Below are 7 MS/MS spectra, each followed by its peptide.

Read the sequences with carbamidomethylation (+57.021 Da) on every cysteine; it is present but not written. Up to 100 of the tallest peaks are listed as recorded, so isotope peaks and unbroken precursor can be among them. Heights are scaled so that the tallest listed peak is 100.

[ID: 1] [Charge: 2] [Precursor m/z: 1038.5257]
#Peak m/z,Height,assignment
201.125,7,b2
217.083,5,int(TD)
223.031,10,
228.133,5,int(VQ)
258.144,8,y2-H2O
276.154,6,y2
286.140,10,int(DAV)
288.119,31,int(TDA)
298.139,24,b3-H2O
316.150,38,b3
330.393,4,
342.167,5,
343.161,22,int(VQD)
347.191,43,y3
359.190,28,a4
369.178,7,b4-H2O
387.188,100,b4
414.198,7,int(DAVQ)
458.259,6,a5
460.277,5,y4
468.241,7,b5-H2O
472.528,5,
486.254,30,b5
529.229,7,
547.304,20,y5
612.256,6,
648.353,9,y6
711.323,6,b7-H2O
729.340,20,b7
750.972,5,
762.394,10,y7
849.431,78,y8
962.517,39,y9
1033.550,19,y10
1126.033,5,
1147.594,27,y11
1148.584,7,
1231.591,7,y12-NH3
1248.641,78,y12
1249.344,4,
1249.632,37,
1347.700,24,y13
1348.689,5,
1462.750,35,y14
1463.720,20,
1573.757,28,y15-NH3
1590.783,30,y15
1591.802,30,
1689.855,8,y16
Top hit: VTDAVQDVTNALSNTSIAEK [confident, 99%]
Precursor error: -0.7 ppm
Protein: RRM domain-containing protein (BJF96_g2511, A0A2J8FCL4)
Residues: 8-27

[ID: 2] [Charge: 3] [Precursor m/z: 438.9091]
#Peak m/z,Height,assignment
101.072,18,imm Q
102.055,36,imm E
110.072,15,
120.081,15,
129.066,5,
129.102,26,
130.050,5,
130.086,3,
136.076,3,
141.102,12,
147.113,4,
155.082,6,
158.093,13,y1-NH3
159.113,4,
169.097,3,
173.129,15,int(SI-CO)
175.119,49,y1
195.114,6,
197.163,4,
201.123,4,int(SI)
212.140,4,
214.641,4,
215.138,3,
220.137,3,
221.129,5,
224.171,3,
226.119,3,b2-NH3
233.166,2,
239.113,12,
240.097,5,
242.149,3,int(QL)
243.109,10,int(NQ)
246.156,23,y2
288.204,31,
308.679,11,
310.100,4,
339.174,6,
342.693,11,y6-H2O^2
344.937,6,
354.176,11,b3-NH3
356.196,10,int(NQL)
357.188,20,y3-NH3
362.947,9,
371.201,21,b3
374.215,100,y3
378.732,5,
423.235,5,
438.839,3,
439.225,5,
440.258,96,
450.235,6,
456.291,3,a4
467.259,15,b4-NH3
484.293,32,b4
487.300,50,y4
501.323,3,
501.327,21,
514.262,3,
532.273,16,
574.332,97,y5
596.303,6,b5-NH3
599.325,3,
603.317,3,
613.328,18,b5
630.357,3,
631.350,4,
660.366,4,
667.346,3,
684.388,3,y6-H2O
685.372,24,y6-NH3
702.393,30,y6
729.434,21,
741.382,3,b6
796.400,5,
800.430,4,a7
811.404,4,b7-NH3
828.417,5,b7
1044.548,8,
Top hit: KNQLEQSIQAR [confident, 99%]
Precursor error: +0.2 ppm

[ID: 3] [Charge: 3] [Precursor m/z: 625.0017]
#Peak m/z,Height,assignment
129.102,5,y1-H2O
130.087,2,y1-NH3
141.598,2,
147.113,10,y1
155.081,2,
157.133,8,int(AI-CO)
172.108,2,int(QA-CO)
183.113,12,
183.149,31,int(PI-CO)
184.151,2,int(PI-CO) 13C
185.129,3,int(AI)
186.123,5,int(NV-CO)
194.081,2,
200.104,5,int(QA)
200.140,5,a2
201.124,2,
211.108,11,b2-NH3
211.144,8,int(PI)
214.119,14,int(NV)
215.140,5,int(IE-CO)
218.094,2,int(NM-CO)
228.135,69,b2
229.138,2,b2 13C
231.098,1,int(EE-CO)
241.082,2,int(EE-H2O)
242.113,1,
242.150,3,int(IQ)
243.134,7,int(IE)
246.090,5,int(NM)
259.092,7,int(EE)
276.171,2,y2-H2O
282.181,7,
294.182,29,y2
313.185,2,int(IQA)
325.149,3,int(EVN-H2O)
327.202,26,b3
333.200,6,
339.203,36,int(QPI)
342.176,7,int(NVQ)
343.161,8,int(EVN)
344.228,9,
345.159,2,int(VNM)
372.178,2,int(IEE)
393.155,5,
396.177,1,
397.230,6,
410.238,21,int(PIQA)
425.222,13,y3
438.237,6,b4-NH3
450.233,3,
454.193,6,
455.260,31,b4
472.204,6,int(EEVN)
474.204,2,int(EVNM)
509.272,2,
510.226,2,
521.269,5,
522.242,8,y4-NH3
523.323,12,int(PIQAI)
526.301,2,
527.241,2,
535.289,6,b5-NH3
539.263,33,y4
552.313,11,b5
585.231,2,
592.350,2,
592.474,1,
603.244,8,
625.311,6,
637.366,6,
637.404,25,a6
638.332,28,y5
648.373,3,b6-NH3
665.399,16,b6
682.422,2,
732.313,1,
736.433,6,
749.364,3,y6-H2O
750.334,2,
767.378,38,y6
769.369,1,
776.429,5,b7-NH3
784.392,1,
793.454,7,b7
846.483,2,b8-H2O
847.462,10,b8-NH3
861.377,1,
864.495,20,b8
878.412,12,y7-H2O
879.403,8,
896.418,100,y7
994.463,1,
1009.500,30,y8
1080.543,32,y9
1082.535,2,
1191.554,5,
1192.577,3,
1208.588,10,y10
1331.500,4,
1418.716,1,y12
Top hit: LNVQPIQAIEEVNMFK [confident, 99%]
Precursor error: +0.9 ppm

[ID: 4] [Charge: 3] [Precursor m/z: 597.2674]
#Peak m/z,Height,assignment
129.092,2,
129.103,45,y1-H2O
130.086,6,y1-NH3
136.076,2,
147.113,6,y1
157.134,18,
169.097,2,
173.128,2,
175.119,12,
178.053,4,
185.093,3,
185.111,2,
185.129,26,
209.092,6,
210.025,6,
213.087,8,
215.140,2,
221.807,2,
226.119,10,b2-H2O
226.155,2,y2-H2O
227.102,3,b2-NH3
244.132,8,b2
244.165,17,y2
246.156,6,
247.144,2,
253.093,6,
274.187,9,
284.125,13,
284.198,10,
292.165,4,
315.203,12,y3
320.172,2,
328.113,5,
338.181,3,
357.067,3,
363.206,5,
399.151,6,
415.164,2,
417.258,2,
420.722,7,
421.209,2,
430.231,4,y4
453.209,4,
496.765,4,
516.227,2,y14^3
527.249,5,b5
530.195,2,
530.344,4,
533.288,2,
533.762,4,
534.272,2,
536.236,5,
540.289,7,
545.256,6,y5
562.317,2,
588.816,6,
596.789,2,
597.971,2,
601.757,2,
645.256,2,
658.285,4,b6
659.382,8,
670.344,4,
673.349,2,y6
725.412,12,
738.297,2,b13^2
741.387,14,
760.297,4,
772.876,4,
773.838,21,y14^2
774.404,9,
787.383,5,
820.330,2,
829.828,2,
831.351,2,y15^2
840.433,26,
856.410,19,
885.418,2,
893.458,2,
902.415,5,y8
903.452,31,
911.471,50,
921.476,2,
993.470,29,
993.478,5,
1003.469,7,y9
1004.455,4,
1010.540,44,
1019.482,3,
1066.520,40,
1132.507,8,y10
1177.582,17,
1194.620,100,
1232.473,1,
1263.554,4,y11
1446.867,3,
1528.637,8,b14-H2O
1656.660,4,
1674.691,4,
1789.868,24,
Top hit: KDPDAMETDNKDDAPK [confident, 99%]
Precursor error: -1.8 ppm
Protein: Heat shock protein Hsp88 (BJF96_g2480, A0A2J8CB36)
Residues: 518-533

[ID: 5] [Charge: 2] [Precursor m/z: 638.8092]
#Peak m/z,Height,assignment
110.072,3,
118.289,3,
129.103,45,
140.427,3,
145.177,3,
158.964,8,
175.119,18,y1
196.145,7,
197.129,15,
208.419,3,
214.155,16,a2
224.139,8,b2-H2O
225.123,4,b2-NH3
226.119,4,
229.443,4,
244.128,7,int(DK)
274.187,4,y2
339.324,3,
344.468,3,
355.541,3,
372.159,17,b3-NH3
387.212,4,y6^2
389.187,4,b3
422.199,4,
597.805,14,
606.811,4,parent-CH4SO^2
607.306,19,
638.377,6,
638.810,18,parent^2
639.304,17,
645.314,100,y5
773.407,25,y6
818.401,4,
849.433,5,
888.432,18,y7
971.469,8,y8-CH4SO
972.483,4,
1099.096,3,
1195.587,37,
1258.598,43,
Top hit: QLM(ox)DKPCNVR [confident, 99%]
Precursor error: -2.0 ppm
Protein: Elongation factor 2 (BJF96_g2398, A0A2J8CTE7)
Residues: 11-20

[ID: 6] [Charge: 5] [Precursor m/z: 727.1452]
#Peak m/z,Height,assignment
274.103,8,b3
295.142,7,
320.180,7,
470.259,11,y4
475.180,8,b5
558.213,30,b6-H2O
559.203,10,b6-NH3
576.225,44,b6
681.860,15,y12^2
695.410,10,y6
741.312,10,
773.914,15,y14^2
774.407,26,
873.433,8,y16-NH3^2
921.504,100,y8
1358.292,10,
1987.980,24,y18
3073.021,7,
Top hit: ADSSNTPSQQGNEAEKPQSEPSPESKPEPKPEPK [fairly confident, 90%]
Precursor error: -0.7 ppm

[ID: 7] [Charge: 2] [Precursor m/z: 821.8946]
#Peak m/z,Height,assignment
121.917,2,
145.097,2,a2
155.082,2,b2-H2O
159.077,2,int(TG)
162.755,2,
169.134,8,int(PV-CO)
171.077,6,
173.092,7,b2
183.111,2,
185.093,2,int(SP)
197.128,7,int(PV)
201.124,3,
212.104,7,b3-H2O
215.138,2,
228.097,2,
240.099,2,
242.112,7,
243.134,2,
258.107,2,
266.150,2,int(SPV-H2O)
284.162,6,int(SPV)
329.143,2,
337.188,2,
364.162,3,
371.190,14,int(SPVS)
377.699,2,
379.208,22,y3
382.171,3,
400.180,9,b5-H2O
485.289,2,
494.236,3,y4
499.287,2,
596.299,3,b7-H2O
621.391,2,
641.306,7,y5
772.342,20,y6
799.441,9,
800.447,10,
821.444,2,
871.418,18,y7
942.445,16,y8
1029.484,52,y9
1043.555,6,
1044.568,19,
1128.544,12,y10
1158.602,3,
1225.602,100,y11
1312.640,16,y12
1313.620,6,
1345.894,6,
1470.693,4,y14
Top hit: ATGTSPVSAVMFDFGR [confident, 99%]
Precursor error: -4.5 ppm
Protein: Cystathionine beta-synthase (BJF96_g3235, A0A444RSI8)
Residues: 436-451

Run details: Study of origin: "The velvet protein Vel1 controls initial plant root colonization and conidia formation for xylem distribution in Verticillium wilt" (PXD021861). organism=Verticillium dahliae JR2. Proteolytic enzyme: trypsin. The instrument in this experiment was Q Exactive HF. Multiply charged fragments may be listed at their singly charged m/z, since the data were charge-deconvoluted.